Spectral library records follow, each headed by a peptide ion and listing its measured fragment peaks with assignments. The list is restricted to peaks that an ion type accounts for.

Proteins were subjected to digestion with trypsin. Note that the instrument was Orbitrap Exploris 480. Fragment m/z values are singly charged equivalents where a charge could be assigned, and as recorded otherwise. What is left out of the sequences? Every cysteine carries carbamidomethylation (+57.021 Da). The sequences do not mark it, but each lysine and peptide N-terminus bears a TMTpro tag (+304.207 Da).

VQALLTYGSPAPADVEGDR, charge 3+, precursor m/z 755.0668
[136.0753, 0.54] (imm(Y))
[141.1019, 0.15] (PA-CO internal)
[169.0969, 0.12] (PA internal)
[175.1182, 0.19] (y1+)
[284.1233, 0.08] (PAD internal)
[305.2133, 0.14] (cleaved tag)
[347.1671, 0.09] (y3+)
[404.2824, 0.16] (b1+)
[532.3425, 0.27] (b2+)
[575.2780, 0.26] (y5+)
[603.3775, 0.81] (b3+)
[690.3028, 0.12] (y6+)
[716.4614, 1.00] (b4+)
[829.5461, 0.27] (b5+)
[858.3937, 0.67] (y8+)
[912.5825, 0.32] (b6-H2O+)
[929.4335, 0.10] (y9+)
[930.5930, 0.28] (b6+)
[1026.4832, 0.68] (y10+)
[1113.5140, 0.13] (y11+)
[1170.5365, 0.30] (y12+)
[1333.5945, 0.09] (y13+)
Probability: 0.99